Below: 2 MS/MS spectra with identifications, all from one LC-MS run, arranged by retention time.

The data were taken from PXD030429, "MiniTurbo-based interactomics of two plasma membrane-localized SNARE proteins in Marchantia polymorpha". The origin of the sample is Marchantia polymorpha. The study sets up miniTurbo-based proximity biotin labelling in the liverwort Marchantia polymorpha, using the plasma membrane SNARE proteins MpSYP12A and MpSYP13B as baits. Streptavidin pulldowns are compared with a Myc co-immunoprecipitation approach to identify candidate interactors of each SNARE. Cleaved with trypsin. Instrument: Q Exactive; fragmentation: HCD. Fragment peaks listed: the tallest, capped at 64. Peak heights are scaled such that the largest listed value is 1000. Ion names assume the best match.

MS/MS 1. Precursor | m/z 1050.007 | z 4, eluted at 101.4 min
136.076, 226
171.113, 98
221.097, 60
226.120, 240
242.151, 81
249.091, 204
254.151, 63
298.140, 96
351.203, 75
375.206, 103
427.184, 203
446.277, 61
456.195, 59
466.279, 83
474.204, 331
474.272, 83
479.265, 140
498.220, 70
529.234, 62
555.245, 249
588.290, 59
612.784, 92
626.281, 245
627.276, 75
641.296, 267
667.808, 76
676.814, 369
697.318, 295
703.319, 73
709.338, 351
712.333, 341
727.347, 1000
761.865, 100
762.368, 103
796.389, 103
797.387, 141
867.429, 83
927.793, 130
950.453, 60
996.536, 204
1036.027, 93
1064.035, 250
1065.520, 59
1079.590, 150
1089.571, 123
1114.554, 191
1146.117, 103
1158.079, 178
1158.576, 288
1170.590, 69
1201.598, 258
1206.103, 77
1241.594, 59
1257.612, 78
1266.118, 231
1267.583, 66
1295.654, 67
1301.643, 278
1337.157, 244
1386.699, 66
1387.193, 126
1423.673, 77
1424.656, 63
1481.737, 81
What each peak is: 466.279 (y3), 1079.590 (y9), 1295.654 (y11), 1481.737 (y12), 1064.035 (y18++), 1114.554 (y19++), 1158.079 (y20++), 1201.598 (y21++), 1266.118 (y22++), 1301.643 (y23++), 1337.157 (y24++), 1386.699 (y25++), 249.091 (b2), 474.204 (b4), 727.347 (b7), 1423.673 (b15), 1257.612 (y22-NH3++), 456.195 (b4-H2O), 709.338 (b7-H2O), 221.097 (a2), 171.113 (internal AV), 226.120 (internal PQ), 242.151 (internal AAV), 254.151 (internal PGV), 298.140 (internal PAE), 351.203 (internal PGVP), 427.184 (internal PAEE), 479.265 (internal PQPGV), 498.220 (internal PAEEA), 555.245 (internal PAEEAG), 136.076 (immonium Y), 1158.576 (y20++ isotope), 1387.193 (y25++ isotope)
Rank 1: M[Oxidation]TPQPGVPAEEAGAAVAAESSTGTWTTVWTDGLTNLDRYK picked at isotope +2
Probability: 0.90

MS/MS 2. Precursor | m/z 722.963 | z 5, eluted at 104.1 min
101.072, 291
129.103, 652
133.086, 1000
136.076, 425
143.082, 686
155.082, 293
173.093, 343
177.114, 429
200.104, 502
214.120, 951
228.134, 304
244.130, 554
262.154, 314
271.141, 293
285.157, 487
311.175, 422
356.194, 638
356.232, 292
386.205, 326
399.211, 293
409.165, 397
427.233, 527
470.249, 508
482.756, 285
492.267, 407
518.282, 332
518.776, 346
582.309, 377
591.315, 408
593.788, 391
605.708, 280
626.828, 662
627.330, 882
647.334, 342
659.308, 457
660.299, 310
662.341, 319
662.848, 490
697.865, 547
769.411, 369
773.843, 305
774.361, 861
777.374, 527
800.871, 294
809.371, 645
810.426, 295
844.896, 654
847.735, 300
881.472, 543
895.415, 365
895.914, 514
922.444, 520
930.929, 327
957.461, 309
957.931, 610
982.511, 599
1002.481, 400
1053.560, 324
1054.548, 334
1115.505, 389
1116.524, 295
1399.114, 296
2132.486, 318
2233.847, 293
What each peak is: 262.154 (y2), 399.211 (y3), 470.249 (y4), 1115.505 (y10), 593.788 (y11++), 659.308 (y12++), 809.371 (y15++), 844.896 (y16++), 895.415 (y17++), 930.929 (y18++), 356.232 (b3), 810.426 (b7), 881.472 (b8), 982.511 (b9), 1053.560 (b10), 591.315 (b11++), 626.828 (b12++), 662.341 (b13++), 697.865 (b14++), 777.374 (y15-CH4SO++), 800.871 (y15-NH3++), 957.461 (y19-H2O++), 957.931 (y19-NH3++), 482.756 (b9-H2O++), 518.282 (b10-H2O++), 518.776 (b10-NH3++), 582.309 (b11-H2O++), 200.104 (internal AGA), 214.120 (internal AAA), 244.130 (internal ATA), 271.141 (internal AQA), 285.157 (internal AAAA), 101.072 (immonium Q), 627.330 (b12++ isotope), 662.848 (b13++ isotope), 895.914 (y17++ isotope)
Rank 1: KLNPVEEATAQAAAAAAAAATAATQMAGAM[Oxidation]QEIAHSR picked at isotope +1
Probability: 0.85
Other candidates: KLNPVEEATAQAAAAAAAAATAATQM[Oxidation]AGAMQEIAHSR picked at isotope +1, probability 0.15